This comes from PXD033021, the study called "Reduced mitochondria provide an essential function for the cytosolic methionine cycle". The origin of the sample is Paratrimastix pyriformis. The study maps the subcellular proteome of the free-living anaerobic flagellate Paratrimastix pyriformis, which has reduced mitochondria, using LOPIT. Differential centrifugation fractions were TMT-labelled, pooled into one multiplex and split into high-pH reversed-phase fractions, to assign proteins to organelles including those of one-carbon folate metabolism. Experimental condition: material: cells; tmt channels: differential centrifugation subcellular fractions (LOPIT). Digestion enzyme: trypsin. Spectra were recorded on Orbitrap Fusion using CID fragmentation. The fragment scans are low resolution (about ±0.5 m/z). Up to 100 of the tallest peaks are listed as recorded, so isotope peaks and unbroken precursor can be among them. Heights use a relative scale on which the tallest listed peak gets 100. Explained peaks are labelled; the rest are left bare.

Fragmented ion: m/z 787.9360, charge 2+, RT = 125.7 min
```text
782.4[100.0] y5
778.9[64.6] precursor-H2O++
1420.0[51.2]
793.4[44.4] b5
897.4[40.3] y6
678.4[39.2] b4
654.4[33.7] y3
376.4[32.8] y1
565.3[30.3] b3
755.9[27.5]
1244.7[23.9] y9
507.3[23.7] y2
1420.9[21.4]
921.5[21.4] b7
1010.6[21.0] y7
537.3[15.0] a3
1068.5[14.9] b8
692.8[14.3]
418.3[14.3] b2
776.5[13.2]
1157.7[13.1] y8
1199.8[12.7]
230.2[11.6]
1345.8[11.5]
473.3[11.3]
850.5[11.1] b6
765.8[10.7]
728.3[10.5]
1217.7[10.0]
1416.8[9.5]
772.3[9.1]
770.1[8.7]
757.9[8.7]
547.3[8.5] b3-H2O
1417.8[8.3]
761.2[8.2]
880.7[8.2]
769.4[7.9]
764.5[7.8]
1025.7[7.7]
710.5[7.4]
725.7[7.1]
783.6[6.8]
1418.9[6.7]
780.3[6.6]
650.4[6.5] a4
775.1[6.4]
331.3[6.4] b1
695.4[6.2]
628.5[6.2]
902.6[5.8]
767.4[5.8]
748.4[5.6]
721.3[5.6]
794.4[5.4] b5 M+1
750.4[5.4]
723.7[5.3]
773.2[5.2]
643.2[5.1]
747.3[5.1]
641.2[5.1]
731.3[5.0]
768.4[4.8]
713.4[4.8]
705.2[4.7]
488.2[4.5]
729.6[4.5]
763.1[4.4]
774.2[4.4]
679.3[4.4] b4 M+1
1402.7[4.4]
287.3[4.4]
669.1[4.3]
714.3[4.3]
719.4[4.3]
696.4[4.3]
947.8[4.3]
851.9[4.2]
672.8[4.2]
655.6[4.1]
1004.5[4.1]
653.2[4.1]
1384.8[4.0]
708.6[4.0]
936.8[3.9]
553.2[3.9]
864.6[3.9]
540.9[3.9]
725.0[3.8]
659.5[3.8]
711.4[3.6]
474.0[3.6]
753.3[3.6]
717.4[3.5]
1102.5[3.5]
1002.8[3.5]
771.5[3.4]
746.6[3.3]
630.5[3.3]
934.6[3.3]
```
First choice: [+229.1629]-TSFLDGAFMK[+229.1629]
Estimated confidence: secure, 99%
Lower-ranked matches: none found
Calculated mass: 1573.8580 Da
Precursor mass error: -0.3 ppm
Cleavages seen: 9 of 9
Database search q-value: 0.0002
Protein: Dynein heavy chain, cytoplasmic (PAPYR_1884, A0ABQ8UVI2)
Protein positions: 3634-3643
Organism: Paratrimastix pyriformis
Neutral mass: 1573.857 Da